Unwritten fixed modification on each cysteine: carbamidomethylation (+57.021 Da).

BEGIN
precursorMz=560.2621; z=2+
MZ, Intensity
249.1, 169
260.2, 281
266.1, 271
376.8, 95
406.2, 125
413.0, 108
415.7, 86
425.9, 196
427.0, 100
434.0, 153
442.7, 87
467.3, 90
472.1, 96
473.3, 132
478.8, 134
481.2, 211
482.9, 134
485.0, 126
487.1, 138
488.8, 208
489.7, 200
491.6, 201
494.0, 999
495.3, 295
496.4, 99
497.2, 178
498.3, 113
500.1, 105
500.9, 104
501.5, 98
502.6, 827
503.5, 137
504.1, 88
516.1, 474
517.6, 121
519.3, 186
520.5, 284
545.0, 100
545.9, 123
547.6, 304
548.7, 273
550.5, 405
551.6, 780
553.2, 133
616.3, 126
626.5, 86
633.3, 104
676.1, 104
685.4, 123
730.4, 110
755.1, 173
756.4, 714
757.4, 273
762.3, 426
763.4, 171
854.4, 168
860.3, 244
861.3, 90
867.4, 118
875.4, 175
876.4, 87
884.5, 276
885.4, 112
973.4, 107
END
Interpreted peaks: 249.1 b2-NH3, 260.2 y2, 266.1 b2, 406.2 b4-H3PO4, 504.1 b4, 519.3 b5-H3PO4, 551.6 prec-H2O 2+, 616.3 y5, 633.3 b6-H3PO4, 685.4 y6-H3PO4, 756.4 y7-H3PO4, 757.4 y7-H3PO4 iso1, 762.3 b7-H3PO4, 763.4 b7-H3PO4 iso1, 854.4 y7, 860.3 b7, 861.3 b7 iso1, 875.4 b8-H3PO4, 876.4 b8-H3PO4 iso1, 884.5 y8-H3PO4, 885.4 y8-H3PO4 iso1, 973.4 b8
Best candidate: HQAS(+79.97)INELK
Match probability: 0.99
PTMs: phosphorylation on S4
Explained intensity: 38%
Backbone bonds with an ion: 4 of 8
Protein: Band 4.1-like protein 1 (Epb41l1, Q9Z2H5)
Taxon: Mus musculus
Neutral mass: 1118.510 Da
Order not shown by the fragments: H1-Q2, A3-S4, I5-E7

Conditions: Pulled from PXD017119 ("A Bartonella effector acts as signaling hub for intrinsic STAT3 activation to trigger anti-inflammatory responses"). Sample from Mus musculus. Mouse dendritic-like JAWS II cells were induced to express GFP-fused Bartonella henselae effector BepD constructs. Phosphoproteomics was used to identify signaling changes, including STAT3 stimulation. Data acquired on LTQ Orbitrap Elite. Expect fragment mass errors of up to 0.5 m/z.